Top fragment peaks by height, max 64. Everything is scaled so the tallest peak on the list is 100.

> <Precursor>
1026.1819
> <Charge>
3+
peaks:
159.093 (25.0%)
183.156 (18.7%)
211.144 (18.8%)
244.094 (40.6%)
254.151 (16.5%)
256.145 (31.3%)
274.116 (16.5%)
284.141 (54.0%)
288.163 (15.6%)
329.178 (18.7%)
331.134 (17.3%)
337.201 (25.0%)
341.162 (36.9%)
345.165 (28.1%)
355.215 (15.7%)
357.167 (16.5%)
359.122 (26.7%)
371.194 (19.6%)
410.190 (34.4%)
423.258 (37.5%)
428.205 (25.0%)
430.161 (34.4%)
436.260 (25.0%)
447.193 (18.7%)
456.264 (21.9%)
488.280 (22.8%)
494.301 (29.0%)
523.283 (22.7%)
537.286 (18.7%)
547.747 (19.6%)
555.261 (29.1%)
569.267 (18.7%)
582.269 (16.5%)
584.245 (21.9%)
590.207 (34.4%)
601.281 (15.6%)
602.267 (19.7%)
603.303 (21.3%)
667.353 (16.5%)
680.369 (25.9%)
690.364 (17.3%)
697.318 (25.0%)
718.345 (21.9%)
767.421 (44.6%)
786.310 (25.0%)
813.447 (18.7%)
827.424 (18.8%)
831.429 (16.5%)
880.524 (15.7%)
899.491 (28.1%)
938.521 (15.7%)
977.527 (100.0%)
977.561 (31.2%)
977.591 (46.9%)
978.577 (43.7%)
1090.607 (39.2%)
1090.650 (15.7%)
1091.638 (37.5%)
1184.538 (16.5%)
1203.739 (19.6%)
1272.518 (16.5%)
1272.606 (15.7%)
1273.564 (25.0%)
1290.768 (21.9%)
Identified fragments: {"y3": 423.258, "y4": 494.301, "y5": 680.369, "y6": 767.421, "y8": 977.561, "y9": 1090.650, "y10": 1203.739, "y11": 1290.768, "y17++": 938.521, "b2": 244.094, "b3": 359.122, "b4": 430.161, "b7": 786.310, "a3": 331.134, "internal-PVG": 254.151, "internal-PWG": 341.162, "immonium W": 159.093}
Best match: NEDAC[+57.0215]PVGTVSAAPWGSSSILPISWAYIK
Confidence in the match: 0.90
PTMs: carbamidomethylation on C5
Calculated monoisotopic mass: 3075.5012 Da
Intensity explained: 28%
Cleavages seen: 13 of 28
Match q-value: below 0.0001
Source protein: Glycine dehydrogenase (decarboxylating), mitochondrial (GLDC, P23378)
Protein positions: 791-819
Precursor neutral mass: 3075.524 Da
Order not shown by the fragments: N1-E2, C5-V7, G8-A12, A13-S18, P22-I23, Y27-K29

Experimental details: Sample origin: Homo sapiens. Sample conditions: strain: 585A1 induced pluripotent stem cell line; material: cells. Proteins were digested with trypsin. These spectra were measured on TripleTOF 5600.